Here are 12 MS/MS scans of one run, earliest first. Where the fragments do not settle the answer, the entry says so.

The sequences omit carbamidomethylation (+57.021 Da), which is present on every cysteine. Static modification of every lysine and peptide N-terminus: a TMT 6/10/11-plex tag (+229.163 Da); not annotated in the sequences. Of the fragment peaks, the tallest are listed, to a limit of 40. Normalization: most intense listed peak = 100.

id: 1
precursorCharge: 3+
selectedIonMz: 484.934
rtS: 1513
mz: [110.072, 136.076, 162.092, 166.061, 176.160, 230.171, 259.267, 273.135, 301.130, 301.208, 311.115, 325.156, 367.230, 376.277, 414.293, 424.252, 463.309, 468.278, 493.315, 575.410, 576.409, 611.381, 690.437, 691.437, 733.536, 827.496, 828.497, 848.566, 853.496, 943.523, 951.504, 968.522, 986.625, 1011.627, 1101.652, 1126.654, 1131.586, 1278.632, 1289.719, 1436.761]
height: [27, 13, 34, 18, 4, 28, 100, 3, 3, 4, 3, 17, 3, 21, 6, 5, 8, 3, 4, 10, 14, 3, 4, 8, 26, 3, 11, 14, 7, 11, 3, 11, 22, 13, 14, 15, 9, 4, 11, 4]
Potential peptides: none found

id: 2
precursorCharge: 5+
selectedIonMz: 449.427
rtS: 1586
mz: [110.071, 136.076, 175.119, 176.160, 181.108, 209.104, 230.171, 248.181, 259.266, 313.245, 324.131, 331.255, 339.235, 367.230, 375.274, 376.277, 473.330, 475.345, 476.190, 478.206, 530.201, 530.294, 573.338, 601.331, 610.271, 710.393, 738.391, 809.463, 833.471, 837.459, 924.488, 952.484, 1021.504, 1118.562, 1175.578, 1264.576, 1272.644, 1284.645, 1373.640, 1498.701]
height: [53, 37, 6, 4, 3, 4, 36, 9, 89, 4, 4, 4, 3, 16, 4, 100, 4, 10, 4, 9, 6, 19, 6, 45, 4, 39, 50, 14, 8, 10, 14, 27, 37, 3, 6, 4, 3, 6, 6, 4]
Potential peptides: not identified

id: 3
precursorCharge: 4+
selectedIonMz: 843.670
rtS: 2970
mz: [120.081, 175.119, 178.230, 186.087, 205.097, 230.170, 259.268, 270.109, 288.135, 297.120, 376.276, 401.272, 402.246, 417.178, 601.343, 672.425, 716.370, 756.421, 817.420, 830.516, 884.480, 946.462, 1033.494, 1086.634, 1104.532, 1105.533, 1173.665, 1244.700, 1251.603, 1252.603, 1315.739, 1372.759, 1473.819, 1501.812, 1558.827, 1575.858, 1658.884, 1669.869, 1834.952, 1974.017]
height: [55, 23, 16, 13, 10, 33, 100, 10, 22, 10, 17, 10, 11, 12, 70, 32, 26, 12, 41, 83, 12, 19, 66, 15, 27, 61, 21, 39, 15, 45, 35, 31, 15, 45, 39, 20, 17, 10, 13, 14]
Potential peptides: unidentified

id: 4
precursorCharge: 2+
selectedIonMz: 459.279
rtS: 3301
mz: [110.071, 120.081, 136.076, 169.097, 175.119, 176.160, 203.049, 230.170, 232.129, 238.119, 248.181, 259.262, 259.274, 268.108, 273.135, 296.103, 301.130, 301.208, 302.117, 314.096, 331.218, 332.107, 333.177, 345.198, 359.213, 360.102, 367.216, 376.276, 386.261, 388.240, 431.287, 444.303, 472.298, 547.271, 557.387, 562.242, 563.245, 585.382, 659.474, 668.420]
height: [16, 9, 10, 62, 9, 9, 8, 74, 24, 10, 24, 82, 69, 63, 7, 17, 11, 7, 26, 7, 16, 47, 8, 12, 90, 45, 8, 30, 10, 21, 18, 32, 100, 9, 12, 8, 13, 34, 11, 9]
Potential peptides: no peptide assigned

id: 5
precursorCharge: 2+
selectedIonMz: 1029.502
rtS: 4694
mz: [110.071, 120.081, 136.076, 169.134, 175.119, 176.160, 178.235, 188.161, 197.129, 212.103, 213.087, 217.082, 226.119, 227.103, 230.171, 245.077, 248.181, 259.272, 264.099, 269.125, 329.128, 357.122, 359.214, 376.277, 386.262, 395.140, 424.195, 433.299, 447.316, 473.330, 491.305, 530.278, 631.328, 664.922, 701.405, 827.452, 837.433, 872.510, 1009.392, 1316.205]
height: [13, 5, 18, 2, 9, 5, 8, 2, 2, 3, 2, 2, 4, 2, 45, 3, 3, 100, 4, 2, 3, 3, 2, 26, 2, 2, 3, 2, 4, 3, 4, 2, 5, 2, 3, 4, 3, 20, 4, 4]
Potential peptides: none found

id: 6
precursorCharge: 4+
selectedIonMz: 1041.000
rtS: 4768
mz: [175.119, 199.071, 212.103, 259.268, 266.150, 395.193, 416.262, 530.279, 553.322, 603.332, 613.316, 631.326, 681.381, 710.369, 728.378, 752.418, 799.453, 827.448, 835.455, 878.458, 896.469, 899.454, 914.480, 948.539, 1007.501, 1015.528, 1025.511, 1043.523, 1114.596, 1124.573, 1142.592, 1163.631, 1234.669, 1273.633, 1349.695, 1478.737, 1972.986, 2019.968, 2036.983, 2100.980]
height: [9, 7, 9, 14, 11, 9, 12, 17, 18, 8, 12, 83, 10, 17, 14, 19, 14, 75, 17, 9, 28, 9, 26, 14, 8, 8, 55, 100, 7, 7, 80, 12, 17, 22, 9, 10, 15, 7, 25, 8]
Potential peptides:
- DGQTPVSEVMSTELVSGNPNM[Oxidation]SLEDASQLM[Oxidation]AQHQIR	0.90
PTMs: oxidation on M21 and oxidation on M30; Elemental formula: C168[13C]4H283N48[15N]O64S3; Cleavages seen: 15 of 35; From protein: CBS domain-containing protein YhcV (yhcV, P54606); Residues: 63-98
What each peak is:
- y1, 175.12
- y3, 416.26
- y4, 553.32
- y5, 681.38
- y6, 752.42
- y7, 899.45
- y18, 2100.98
- b3, 530.28
- b4, 631.33
- b5, 728.38
- b6, 827.45
- b7, 914.48
- b8, 1043.52
- b9, 1142.59
- b10, 1273.63
- y7-CH4SO, 835.46
- y8-CH4SO, 948.54
- y10-CH4SO, 1163.63
- y11-CH4SO, 1234.67
- y12-CH4SO, 1349.70
- y13-CH4SO, 1478.74
- y18-CH4SO, 2036.98
- b4-H2O, 613.32
- b5-H2O, 710.37
- b7-H2O, 896.47
- b8-H2O, 1025.51
- b9-H2O, 1124.57
- a4, 603.33
- a6, 799.45
- a8, 1015.53
- a9, 1114.60
- NP internal, 212.10

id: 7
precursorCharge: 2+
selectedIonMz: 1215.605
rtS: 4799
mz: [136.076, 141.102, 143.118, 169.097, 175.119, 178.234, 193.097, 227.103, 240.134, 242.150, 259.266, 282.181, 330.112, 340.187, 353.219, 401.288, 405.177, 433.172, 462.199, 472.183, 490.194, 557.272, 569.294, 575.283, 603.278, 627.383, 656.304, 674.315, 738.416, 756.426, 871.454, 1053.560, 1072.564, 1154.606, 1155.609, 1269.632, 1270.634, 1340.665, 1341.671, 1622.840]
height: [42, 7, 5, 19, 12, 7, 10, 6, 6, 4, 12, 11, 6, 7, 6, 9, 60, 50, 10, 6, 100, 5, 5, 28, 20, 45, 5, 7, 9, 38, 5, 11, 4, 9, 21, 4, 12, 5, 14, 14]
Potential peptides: unassigned

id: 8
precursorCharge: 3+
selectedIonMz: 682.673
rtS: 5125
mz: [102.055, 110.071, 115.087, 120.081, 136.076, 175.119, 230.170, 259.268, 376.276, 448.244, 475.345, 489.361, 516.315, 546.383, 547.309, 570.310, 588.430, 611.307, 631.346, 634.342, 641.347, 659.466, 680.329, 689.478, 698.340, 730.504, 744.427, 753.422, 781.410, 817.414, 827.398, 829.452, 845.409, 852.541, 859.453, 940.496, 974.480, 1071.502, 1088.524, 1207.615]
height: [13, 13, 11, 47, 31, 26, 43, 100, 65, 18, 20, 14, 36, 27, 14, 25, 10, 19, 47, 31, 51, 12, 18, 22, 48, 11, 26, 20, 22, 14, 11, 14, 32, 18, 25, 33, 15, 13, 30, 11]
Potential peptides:
- M[Oxidation]AYSFLNDDIDVIER	0.99
PTMs: oxidation on M1; Elemental formula: C87[13C]4H141N20[15N]O30S; Cleavages seen: 11 of 14; From protein: Heptaprenyl diphosphate synthase component 2 (hepT, P31114); Residues: 33-47
What each peak is:
- y1, 175.12
- y4, 516.32
- y5, 631.35
- y6, 744.43
- y7, 859.45
- y8, 974.48
- y9, 1088.52
- b2, 448.24
- b3, 611.31
- b4, 698.34
- b5, 845.41
- y9-NH3, 1071.50
- b3-CH4SO, 547.31
- b4-CH4SO, 634.34
- b4-H2O, 680.33
- b5-CH4SO, 781.41
- b5-H2O, 827.40
- a5, 817.41
- imm(E), 102.06
- imm(F), 120.08
- imm(Y), 136.08
- tag ion, 230.17

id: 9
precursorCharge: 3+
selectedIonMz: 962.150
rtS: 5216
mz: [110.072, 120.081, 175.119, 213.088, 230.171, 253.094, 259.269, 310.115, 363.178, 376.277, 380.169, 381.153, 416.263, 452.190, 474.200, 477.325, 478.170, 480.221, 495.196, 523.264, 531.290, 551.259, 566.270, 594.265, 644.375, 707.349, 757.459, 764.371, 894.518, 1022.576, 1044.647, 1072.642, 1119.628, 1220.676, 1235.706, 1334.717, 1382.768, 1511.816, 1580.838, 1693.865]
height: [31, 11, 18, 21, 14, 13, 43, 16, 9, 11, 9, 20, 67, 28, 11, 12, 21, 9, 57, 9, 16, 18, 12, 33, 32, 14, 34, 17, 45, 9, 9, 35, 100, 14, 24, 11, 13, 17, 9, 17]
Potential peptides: no confident match

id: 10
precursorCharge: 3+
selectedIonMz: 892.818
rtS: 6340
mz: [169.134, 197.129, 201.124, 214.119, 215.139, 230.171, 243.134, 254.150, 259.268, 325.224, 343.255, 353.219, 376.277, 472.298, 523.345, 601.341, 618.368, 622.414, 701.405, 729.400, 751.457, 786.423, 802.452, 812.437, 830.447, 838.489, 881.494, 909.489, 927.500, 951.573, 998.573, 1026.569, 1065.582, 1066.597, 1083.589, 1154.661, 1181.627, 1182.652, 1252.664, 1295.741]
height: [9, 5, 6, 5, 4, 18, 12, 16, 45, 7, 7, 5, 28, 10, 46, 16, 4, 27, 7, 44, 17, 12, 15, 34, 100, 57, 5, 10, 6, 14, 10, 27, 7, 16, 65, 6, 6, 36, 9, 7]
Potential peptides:
- IEEQTPVGVLEADDLSEVFK	0.99
PTMs: only the fixed ones; Elemental formula: C114[13C]8H196N24[15N]2O40; Cleavages seen: 19 of 19; From protein: Spore coat protein B (cotB, P07789); Residues: 154-173
What each peak is:
- y1, 376.28
- y2, 523.35
- y3, 622.41
- y4, 751.46
- y5, 838.49
- y6, 951.57
- y7, 1066.60
- y8, 1181.63
- y9, 1252.66
- b1, 343.26
- b2, 472.30
- b3, 601.34
- b4, 729.40
- b5, 830.45
- b6, 927.50
- b7, 1026.57
- b8, 1083.59
- b9, 1182.65
- b10, 1295.74
- b5-H2O, 812.44
- b6-H2O, 909.49
- b8-H2O, 1065.58
- a4, 701.41
- a5, 802.45
- a7, 998.57
- a9, 1154.66
- PV-CO internal, 169.13
- PV internal, 197.13
- LS internal, 201.12
- LE-CO internal, 215.14
- LE internal, 243.13
- PVG internal, 254.15
- PVGV internal, 353.22
- tag ion, 230.17

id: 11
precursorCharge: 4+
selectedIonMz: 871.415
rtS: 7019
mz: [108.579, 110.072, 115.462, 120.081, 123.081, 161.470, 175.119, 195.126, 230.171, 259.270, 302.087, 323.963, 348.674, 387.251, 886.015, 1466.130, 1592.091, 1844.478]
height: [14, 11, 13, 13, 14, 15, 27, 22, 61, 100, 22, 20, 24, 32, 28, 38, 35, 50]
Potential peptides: not identified

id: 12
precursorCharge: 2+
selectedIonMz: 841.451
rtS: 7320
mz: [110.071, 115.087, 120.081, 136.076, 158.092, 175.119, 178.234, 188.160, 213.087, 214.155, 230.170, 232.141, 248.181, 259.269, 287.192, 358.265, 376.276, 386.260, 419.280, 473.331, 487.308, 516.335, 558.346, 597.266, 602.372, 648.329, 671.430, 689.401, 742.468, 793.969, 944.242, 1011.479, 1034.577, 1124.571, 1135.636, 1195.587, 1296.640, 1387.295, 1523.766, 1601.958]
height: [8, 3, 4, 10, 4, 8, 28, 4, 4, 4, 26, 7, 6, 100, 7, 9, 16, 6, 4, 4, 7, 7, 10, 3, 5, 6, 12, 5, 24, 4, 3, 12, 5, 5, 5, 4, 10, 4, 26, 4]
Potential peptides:
- GVTAIAYETVSEGR	0.99
PTMs: only the fixed ones; Elemental formula: C70[13C]4H121N18[15N]O25; Cleavages seen: 10 of 13; From protein: Alanine dehydrogenase (ald, Q08352); Residues: 110-123
What each peak is:
- y1, 175.12
- y2, 232.14
- y6, 648.33
- y9, 1011.48
- y10, 1124.57
- y11, 1195.59
- y12, 1296.64
- b1, 287.19
- b2, 386.26
- b3, 487.31
- b4, 558.35
- b5, 671.43
- b6, 742.47
- b8, 1034.58
- b9, 1135.64
- y1-NH3, 158.09
- a2, 358.27
- imm(Y), 136.08
- tag ion, 230.17

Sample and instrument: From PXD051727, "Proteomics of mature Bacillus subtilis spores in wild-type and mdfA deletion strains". The sample was obtained from Bacillus subtilis PY79. The sample: strain: PY79; material: mature spores; extract: high pH reversed-phase peptide fraction; fraction: 2. The protease here was trypsin. Spectra from Orbitrap Fusion.